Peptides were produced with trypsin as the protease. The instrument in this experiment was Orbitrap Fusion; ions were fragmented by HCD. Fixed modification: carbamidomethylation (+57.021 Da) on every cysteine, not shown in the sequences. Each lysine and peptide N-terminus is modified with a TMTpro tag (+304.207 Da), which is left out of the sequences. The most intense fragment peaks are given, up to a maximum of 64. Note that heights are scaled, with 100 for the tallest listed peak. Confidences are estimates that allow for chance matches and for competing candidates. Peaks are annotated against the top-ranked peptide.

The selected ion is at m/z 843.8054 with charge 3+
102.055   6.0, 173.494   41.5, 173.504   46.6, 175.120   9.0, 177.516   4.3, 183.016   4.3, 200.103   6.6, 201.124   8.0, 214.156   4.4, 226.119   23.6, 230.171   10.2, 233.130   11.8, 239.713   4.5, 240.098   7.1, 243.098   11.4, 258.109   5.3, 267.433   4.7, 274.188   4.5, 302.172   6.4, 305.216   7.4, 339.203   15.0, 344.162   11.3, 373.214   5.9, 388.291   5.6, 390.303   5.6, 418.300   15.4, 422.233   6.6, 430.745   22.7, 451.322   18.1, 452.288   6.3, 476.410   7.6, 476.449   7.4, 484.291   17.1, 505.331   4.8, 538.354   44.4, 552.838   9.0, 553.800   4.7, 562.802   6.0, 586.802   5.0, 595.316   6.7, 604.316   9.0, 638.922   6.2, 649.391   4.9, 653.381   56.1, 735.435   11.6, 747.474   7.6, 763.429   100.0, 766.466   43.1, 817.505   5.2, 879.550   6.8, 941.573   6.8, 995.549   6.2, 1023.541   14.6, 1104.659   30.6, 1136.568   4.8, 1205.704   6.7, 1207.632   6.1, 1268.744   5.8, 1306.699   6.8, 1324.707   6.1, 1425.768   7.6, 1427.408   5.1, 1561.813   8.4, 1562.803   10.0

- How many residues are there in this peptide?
  Peptide length = 18 residues.

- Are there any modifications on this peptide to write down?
  Yes. On the peptide: deamidation on N16.

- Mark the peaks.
  451.32 y_1 +K
538.35 y_2 +S
653.38 y_3 +N[Deamidated]
766.47 y_4 +I
879.55 y_5 +I
1104.66 y_7 +PQ
552.84 y_7++
1205.70 y_8 +T
418.30 b_1 +L
505.33 b_2 +S
649.39 b_4 +GS
763.43 b_5 +N
1023.54 b_7 +PY
1324.71 b_10 +TTV
1425.77 b_11 +T
1207.63 b_9-H2O
1306.70 b_10-H2O
390.30 a_1
735.44 a_5
995.55 a_7
201.12 int. TV
226.12 int. PQ
302.17 int. TTV
339.20 int. PQI
452.29 int. PQII
305.22 whole tag

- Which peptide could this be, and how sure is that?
  LSGSNPYTTVTPQIIN[Deamidated]SK
Probability: 0.99
Next best: none in contention

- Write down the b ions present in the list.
  b1, b2, b4, b5, b7, b10 and b11.

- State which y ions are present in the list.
  y1, y2, y3, y4, y5, y7 and y8.